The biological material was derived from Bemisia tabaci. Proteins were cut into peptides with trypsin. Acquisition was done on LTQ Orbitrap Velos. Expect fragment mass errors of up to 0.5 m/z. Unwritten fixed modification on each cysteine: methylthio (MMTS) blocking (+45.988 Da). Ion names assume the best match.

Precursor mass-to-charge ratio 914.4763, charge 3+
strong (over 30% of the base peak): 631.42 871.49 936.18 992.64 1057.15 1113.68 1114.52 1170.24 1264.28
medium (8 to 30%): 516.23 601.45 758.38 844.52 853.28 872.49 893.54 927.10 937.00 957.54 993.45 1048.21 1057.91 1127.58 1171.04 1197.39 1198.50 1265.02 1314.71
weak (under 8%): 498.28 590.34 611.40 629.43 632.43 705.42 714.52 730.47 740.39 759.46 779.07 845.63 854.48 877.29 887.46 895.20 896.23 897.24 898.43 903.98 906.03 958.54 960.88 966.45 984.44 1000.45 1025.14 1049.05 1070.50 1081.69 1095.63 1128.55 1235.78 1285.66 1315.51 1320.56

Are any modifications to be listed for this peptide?
Yes, record oxidation on M16.

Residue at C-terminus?
K = lysine.

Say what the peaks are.
590.34 → y5
779.07 → y13^2
936.18 → y16^2 +ENA
992.64 → y17^2 +I
1057.15 → y18^2 +E
1113.68 → y19^2 +L
1170.24 → y20^2 +L
1235.78 → y21^2 +M
1264.28 → y22^2 +G
516.23 → b5
629.43 → b6 +L
758.38 → b7 +E
1000.45 → b9 +IE
927.10 → y16-18^2
1048.21 → y18-18^2
498.28 → b5-18
611.40 → b6-18
740.39 → b7-18
601.45 → y10^2 or a6
871.49 → b8 or y15^2
759.46 → b7 iso1

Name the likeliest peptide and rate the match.
ITGMLLEIENAELLHM(+15.99)LVDNESLK
Confidence: 98%

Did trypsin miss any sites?
The peptide contains none.

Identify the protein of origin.
Polyadenylate-binding protein (BEMITA_LOCUS9316, A0A9P0F645), residues 579 to 602.

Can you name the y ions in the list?
y5, y13, y16, y17, y18, y19, y20, y21 and y22.

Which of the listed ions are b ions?
b5, b6, b7 and b9.